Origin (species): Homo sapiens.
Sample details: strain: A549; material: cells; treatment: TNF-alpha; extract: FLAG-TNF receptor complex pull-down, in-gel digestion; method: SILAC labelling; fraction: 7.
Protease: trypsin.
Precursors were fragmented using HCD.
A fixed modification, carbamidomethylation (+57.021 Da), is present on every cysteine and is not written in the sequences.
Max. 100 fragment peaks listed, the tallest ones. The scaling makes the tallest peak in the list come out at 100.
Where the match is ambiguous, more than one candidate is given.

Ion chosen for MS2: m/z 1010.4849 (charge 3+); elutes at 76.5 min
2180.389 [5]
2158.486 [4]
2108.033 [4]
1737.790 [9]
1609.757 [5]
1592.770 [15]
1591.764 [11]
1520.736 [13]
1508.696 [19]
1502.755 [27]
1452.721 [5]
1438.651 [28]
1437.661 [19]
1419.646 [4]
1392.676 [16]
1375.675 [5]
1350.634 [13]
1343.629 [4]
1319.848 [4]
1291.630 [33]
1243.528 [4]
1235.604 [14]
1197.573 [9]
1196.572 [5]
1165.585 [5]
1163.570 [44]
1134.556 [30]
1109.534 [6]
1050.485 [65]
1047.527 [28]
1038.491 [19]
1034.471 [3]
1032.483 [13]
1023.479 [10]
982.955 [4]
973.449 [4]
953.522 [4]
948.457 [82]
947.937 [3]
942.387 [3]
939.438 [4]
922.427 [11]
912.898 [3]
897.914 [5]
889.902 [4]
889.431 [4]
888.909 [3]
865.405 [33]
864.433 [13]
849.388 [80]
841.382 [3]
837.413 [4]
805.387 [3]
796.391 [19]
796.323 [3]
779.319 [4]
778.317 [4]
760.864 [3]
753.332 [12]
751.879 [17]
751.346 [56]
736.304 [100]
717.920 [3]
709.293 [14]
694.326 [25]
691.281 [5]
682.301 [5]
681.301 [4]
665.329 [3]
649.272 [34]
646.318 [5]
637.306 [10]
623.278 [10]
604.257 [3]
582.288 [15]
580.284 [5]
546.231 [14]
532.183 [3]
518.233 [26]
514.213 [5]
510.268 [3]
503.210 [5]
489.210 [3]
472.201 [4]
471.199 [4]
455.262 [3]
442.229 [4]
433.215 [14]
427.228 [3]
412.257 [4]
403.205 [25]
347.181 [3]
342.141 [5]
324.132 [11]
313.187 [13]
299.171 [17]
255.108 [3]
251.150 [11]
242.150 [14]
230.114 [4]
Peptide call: HLNEEELGQLQTQASDTSVVLSMDNNR via the M+1 peak
How sure: 0.90
Chemical formula: C123H202N38O49S
Monoisotopic mass: 3027.4204 Da
Matched intensity: 65%
Bonds covered: 20 of 26
Source protein: Keratin, type II cytoskeletal 78 (KRT78, Q8N1N4)
Protein's organism: Homo sapiens
Neutral mass: 3028.433 Da (M+1 peak)
Residues whose order the peaks leave open: H1-L2, N3-E5, E6-L7, N25-R27
Fragment annotation:
ion	m/z
internal QT	230.114
internal QL	242.150
b2	251.150
internal LGQ	299.171
b3-H2O	347.181
y3	403.205
internal LGQL	412.257
internal GQLQ	427.228
y4	518.233
b10^2	582.288
b5	623.278
b11-H2O^2	637.306
b11^2	646.318
y5	649.272
y6	736.304
b13^2	760.864
b14^2	796.391
a7	837.413
y7	849.388
b7	865.405
b16-NH3^2	888.909
b8	922.427
b17-NH3^2	939.438
b17^2	947.937
y8	948.457
b9-H2O	1032.483
y9	1047.527
b9	1050.485
y10	1134.556
b10	1163.570
y11	1235.604
b11	1291.630
y12	1350.634
b12	1392.676
y13-H2O	1419.646
y13	1437.661
y14	1508.696
b13	1520.736
b14	1591.764
b14 M+1	1592.770